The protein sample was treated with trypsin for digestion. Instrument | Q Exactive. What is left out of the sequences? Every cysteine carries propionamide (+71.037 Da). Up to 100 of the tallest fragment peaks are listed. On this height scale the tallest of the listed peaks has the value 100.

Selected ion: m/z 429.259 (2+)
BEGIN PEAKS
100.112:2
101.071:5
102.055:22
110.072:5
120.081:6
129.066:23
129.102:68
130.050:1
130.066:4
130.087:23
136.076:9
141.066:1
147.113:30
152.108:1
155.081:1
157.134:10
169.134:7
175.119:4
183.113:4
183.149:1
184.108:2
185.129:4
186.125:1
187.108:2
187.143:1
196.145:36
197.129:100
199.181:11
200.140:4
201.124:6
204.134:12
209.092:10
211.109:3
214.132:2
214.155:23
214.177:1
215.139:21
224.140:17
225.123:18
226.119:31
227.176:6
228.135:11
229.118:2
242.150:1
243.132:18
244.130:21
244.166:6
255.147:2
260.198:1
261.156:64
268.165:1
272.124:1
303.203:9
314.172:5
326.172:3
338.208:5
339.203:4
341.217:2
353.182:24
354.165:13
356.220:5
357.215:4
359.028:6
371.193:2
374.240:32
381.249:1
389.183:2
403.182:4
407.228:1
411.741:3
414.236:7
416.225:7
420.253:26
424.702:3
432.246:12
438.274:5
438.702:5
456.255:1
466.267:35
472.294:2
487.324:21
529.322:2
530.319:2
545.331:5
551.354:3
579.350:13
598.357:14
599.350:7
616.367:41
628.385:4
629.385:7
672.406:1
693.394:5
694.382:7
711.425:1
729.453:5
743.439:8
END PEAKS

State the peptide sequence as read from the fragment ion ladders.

The uncharged mass of the precursor at m/z 429.259 (2+) is 856.503 Da.

The y-ion series, read from the C-terminus, with a start of 19.018 (water plus a proton):
y1 147.113: +128.095 = K
y2 261.156: +114.043 = N
y3 374.240: +113.084 = L/I
y4 487.324: +113.084 = L/I
y5 616.367: +129.043 = E
y6 729.453: +113.086 = L/I
Step from the last y ion to MH+: 128.06 = Q

Stepping through the b ions from the N-terminus, beginning from a proton (1.007):
b2 242.150: +241.143 = a gap (could be L/I + Q, in either order)
b3 371.193: +129.043 = E

Peptide: QIELLNK | calculated mass: 856.502 Da. The mass differences alone cannot distinguish L from I.

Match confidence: 99%
Ions assigned: a1 101.071; immonium E 102.055; y1-H2O 129.102; y1-NH3 130.087; y1 147.113; internal LL-CO 199.181; internal LN-CO 200.140; a2 214.155; internal IE-CO 215.139; b2-H2O 224.140; b2-NH3 225.123; internal LL 227.176; internal LN 228.135; b2 242.150; internal IE 243.132; y2-NH3 244.130; y4(2+) 244.166; y2 261.156; internal LLN 341.217; b3-H2O 353.182; b3-NH3 354.165; y6-H2O(2+) 356.220; y3-NH3 357.215; b3 371.193; y3 374.240; parent-H2O(2+) 420.253; b4-H2O 466.267; y4 487.324; b5-H2O 579.350; y5-H2O 598.357; y5 616.367; b6-H2O 693.394; b6-NH3 694.382; y6 729.453